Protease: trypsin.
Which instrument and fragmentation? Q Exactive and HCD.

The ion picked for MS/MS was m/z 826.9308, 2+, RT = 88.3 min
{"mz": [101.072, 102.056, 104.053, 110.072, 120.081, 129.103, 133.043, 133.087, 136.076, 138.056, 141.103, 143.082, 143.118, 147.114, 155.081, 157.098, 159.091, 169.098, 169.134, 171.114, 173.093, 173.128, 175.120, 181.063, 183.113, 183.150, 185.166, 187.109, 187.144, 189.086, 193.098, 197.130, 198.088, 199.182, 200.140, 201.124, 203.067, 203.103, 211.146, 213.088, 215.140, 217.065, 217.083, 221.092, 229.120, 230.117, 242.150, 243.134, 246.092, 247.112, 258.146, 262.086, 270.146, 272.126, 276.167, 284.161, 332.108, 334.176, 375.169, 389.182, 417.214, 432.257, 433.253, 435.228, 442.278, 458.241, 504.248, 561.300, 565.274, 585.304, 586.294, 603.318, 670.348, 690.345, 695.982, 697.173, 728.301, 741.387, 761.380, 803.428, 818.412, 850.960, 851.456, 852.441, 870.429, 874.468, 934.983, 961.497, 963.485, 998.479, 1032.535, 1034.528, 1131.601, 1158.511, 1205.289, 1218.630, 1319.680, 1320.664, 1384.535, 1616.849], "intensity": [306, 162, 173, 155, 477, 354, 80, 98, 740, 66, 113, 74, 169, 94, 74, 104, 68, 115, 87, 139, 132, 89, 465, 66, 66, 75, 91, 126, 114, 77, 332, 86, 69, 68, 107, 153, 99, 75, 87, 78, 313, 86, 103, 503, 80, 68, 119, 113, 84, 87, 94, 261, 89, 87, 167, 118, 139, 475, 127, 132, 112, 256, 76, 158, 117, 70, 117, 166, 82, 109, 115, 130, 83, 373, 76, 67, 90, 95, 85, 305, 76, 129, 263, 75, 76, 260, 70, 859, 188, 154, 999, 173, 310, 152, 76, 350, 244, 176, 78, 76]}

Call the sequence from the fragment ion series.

The precursor, m/z 826.9308 with charge state 2+, has neutral mass 1651.847 Da.

Starting from water plus a proton (19.018), the y series reads from the C-terminus:
y1 175.120: +156.102 = R
y2 276.167: +101.047 = T
y 432.257: +156.090 = a gap that could be R, or G + V
y 561.300: +129.043 = E
y 690.345: +129.045 = E
y 803.428: +113.083 = L/I
y 874.468: +71.040 = A
y 961.497: +87.029 = S
y 1032.535: +71.038 = A
y 1131.601: +99.066 = V
y 1218.630: +87.029 = S
y 1319.680: +101.050 = T
Intact peptide (MH+) less the final y ion: 333.17 = unidentified residues

b series from the N-terminal end, starting value H+ (1.007):
b2 221.092: +220.085 = a gap that could be G + Y
b3 334.176: +113.084 = L/I
b4 435.228: +101.052 = T

Result: {220.085}LTSVASALEE{156.090}TR, incomplete where a mass is shown. I and L are not distinguished.

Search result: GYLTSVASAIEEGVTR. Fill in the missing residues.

220.085: GY, 220.085 by calculation
156.090: GV, 156.090 by calculation
Calculated mass 1651.842 Da; observed 1651.847 Da.

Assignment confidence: 0.99
Ion assignments:
- imm. E, 102.056
- internal GV-28, 129.103
- imm. Y, 136.076
- internal VA-28, 143.118
- internal GV, 157.098
- internal SV-18, 169.098
- internal VA, 171.114
- internal VT-28, 173.128
- y1, 175.120
- internal VT-18, 183.113
- internal SV, 187.109
- internal LT-28, 187.144
- internal TS, 189.086
- a2, 193.098
- internal LT-18, 197.130
- internal VT, 201.124
- internal LT, 215.140
- b2, 221.092
- internal IE, 243.134
- internal SVA, 258.146
- y2, 276.167
- b3, 334.176
- b4-18, 417.214
- y4, 432.257
- b4, 435.228
- b5-18, 504.248
- y5, 561.300
- b6-18, 603.318
- y6, 690.345
- b8-18, 761.380
- y7, 803.428
- precursor-17^2, 818.412
- y8, 874.468
- y9, 961.497
- y10, 1032.535
- y11, 1131.601
- y12, 1218.630
- y13, 1319.680